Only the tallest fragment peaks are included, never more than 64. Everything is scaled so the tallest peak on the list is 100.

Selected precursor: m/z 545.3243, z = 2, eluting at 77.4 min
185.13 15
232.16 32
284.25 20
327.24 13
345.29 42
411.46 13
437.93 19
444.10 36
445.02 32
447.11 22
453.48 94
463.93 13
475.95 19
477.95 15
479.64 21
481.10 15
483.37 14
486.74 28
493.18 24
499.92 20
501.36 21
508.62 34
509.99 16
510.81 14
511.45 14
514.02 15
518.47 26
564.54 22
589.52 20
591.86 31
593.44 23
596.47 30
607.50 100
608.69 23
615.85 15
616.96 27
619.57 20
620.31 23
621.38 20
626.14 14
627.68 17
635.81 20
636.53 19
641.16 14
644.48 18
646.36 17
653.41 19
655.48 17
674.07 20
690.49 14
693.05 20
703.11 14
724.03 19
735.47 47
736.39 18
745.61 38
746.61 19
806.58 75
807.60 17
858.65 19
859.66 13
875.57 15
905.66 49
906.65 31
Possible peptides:
1. AIVAQYVLGR (0.99)
Formula: C50H84N14O13
Theoretical neutral mass: 1088.6342 Da
Matched intensity: 47%
Cleavages seen: 8 of 9
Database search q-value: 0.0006
From protein: AbrB/MazE/SpoVT family DNA-binding domain-containing protein (FQA18_03420, A0A558GDY4)
Location: 73-82
Species: Haloferax volcanii
Residues the ladder does not order: G9-R10
Annotation: 185.13 b2; 232.16 y2; 284.25 b3; 327.24 a4 or y3-H2O; 345.29 y3; 444.10 y4; 453.48 y8++; 483.37 b5; 509.99 y9++; 607.50 y5; 608.69 y5 13C; 646.36 b6; 735.47 y6; 736.39 y6 13C; 745.61 b7; 746.61 b7 13C; 806.58 y7; 807.60 y7 13C; 858.65 b8; 859.66 b8 13C; 905.66 y8; 906.65 y8 13C

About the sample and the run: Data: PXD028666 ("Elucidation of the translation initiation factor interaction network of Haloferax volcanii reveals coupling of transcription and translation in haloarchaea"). The sample derives from Haloferax volcanii. The sample: material: cytoplasmic extract, nickel affinity eluate; extract: His6-tag co-affinity isolation, tryptic digest. Protein cleavage by trypsin. Instrument: LTQ Orbitrap Velos, CID. Low-resolution MS/MS; allow 0.5 m/z on fragment masses.